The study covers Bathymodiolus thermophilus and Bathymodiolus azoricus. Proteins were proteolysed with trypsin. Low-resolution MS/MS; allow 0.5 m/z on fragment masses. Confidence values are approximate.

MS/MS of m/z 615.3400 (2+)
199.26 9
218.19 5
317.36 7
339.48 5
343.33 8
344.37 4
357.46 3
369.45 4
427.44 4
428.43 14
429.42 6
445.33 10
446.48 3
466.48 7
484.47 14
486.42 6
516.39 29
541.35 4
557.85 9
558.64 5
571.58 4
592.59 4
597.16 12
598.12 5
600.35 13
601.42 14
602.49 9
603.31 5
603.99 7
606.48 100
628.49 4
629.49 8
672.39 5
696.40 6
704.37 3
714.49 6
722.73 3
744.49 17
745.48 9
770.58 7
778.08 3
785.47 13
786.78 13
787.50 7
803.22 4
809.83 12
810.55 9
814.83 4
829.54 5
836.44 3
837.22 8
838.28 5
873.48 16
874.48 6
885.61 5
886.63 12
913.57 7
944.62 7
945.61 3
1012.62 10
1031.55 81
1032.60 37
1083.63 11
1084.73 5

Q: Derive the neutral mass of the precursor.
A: 1228.665 Da, obtained as 2 × (m/z − 1.00728).

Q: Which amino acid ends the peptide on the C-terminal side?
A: Lysine, i.e. K.

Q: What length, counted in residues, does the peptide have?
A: A total of 12 residues.

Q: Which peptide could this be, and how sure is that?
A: VVSAEDIAQVAK
ID confidence: firm

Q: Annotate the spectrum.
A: 606.48 is parent-H2O++ | 1031.55 is y10+ | 1032.60 is y10+ iso1 | 516.39 is y5+ | 744.49 is y7+ | 873.48 is y8+ | 601.42 is b6+ | 428.43 is y8-H2O++ or y4-NH3+ | 785.47 is b8+ | 1083.63 is b11+ | 1012.62 is b10+ | 445.33 is y4+ | 745.48 is y7+ iso1 | 199.26 is b2+ | 629.49 is y6+ | 913.57 is b9+ | 317.36 is y3+ | 944.62 is y9+ | 714.49 is b7+ | 486.42 is b5+ | 696.40 is b7-H2O+ | 874.48 is y8+ iso1 | 218.19 is y2+ | 1084.73 is b11+ iso1 | 446.48 is y4+ iso1 | 945.61 is y9+ iso1